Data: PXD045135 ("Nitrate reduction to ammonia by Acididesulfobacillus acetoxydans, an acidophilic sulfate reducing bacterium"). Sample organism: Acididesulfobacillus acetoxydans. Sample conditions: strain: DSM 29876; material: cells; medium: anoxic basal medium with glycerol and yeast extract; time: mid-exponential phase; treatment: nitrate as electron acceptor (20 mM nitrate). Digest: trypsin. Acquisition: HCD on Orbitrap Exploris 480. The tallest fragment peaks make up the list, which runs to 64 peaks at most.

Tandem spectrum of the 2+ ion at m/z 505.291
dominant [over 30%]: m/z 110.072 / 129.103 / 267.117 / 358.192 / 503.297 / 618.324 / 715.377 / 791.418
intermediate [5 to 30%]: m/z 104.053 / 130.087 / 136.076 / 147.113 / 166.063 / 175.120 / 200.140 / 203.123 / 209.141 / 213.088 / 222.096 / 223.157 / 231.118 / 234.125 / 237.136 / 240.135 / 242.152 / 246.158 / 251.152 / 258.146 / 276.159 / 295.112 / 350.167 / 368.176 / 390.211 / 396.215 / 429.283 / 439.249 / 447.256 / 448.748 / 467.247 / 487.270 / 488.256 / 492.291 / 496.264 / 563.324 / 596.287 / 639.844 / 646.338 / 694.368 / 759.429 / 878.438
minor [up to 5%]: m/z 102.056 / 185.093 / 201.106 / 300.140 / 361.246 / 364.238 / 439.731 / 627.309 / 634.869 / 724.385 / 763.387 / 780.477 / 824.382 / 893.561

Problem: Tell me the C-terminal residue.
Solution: That is lysine (K).

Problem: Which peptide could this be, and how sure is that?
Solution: LHLQLEEK [high, 99%]

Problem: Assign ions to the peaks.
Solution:
imm. E: 102.06
imm. H: 110.07
y1-H2O: 129.10
y1-NH3: 130.09
y1: 147.11
a2: 223.16
b2: 251.15
y2-H2O: 258.15
y2: 276.16
b3: 364.24
y7(2+): 448.75
b4: 492.29
y5: 646.34
y6: 759.43
Further peaks fit a co-eluting peptide: HVMVEKPMAMTLK, 3+, precursor 505.60. Ions: b2 237.14, y3 361.25, b3 368.18, b4 467.25, y5 563.32, b5 596.29, y6 694.37, b6 724.39, y7 791.42